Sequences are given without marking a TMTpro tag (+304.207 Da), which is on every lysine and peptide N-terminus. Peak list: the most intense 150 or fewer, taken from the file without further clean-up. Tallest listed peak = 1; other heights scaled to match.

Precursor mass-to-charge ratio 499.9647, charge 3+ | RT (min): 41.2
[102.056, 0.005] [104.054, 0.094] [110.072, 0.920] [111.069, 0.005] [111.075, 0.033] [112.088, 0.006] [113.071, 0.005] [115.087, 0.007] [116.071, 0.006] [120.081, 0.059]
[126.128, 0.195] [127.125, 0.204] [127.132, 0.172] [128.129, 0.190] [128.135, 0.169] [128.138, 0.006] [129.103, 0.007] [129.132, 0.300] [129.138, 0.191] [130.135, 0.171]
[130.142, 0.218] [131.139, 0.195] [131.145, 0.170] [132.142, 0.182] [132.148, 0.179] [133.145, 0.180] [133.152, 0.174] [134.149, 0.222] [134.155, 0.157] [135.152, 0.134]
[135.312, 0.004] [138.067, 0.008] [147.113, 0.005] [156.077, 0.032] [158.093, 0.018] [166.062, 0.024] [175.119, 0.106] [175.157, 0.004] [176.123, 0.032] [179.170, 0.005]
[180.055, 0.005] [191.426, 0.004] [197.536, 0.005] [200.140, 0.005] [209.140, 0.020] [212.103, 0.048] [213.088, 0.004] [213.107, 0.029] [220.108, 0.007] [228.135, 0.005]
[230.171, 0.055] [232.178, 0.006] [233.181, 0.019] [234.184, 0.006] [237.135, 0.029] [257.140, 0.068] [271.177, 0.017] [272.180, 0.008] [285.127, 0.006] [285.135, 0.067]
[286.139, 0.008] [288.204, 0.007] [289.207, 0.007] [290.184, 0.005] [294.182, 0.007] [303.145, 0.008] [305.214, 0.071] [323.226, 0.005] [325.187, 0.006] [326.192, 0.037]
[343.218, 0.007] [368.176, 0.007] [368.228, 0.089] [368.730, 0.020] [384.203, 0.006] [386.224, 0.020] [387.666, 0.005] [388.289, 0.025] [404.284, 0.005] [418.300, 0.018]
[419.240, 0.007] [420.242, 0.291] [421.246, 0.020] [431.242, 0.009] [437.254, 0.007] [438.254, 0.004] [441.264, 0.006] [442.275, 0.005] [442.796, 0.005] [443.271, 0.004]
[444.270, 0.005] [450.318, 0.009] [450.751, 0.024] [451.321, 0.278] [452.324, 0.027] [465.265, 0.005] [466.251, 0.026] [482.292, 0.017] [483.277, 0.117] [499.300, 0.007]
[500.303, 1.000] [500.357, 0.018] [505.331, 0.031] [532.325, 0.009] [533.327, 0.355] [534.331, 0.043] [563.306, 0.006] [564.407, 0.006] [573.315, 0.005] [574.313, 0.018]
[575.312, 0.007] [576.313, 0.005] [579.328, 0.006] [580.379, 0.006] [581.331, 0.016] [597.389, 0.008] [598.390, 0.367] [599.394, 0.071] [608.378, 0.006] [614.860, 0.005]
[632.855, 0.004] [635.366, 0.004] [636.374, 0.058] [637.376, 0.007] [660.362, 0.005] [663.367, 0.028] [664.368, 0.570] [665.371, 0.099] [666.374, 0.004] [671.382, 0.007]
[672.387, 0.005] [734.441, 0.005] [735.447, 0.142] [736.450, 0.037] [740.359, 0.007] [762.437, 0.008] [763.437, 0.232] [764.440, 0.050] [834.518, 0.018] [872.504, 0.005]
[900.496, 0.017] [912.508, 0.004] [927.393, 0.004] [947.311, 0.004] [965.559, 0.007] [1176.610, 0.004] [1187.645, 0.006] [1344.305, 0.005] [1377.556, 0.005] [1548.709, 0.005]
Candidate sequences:
1. DIMVHFK - very strong
PTMs: only the fixed ones
Theoretical neutral mass: 1496.8671 Da
Mass error: +3.5 ppm
Explained intensity: 78%
Bonds covered: 6 of 6
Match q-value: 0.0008
Protein: Cullin-4A (Cul4a, Q3TCH7)
Position in protein: 503-509
Stretches of unproven order: none
What each peak is: 451.321 y1 | 598.390 y2 | 735.447 y3 | 368.228 y3++ | 834.518 y4 | 965.559 y5 | 420.242 b1 | 533.327 b2 | 664.368 b3 | 763.437 b4 | 900.496 b5 | 450.751 b5++ | 580.379 y2-H2O | 505.331 a2 | 636.374 a3 | 872.504 a5 | 209.140 int VH-CO | 237.135 int VH | 257.140 int HF-CO | 285.135 int HF | 368.176 int MVH | 384.203 int VHF | 104.054 imm. M | 110.072 imm. H | 120.081 imm. F | 305.214 whole tag | 126.128 reporter ion | 127.125 reporter ion | 127.132 reporter ion | 128.129 reporter ion | 128.135 reporter ion | 128.138 reporter ion | 129.132 reporter ion | 129.138 reporter ion | 130.135 reporter ion | 130.142 reporter ion | 131.139 reporter ion | 131.145 reporter ion | 132.142 reporter ion | 132.148 reporter ion | 133.145 reporter ion | 133.152 reporter ion | 134.149 reporter ion | 134.155 reporter ion | 135.152 reporter ion | 111.075 imm. H isotope | 286.139 int HF isotope | 368.730 y3++ isotope | 421.246 b1 isotope | 452.324 y1 isotope | 534.331 b2 isotope | 599.394 y2 isotope | 637.376 a3 isotope | 665.371 b3 isotope | 666.374 b3 2nd isotope | 736.450 y3 isotope | 764.440 b4 isotope

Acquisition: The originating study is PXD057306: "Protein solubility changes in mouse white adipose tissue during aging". The sample comes from Mus musculus. Sample details: run type: fraction series; material: white adipose tissue; fraction: basic pH reverse phase fraction 40. Proteins were subjected to digestion with trypsin. MS instrument: Q Exactive HF | fragmentation: HCD.